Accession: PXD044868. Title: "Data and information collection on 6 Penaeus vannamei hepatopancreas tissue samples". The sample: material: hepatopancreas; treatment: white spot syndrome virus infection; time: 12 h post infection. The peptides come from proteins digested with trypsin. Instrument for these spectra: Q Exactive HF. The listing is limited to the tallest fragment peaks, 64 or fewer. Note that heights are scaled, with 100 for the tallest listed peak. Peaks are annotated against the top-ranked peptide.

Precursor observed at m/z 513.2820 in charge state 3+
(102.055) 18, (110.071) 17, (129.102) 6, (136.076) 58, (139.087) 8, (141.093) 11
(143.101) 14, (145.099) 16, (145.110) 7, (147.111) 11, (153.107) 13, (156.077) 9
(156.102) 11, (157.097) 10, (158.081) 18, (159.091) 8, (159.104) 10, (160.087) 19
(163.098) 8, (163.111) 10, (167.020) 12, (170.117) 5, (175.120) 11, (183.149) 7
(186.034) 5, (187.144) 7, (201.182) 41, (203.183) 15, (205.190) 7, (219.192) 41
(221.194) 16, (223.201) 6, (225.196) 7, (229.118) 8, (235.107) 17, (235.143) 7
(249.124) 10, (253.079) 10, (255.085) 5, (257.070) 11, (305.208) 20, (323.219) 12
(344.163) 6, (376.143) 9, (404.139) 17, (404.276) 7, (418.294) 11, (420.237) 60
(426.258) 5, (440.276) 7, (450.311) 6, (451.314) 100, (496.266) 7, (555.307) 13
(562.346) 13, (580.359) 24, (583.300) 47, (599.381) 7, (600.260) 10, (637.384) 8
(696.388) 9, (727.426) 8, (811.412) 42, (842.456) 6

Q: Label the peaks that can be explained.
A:
ion	m/z
immonium E	102.055
immonium Y	136.076
b1	420.237
y1	451.314
a2	555.307
y2-H2O	562.346
y2	580.359
b2	583.300
b3	696.388
y3	727.426
b4	811.412
y4	842.456

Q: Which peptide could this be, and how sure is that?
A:
* (itraq8)-DYLDFEK(itraq8), very high

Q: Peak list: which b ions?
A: b1, b2, b3 and b4.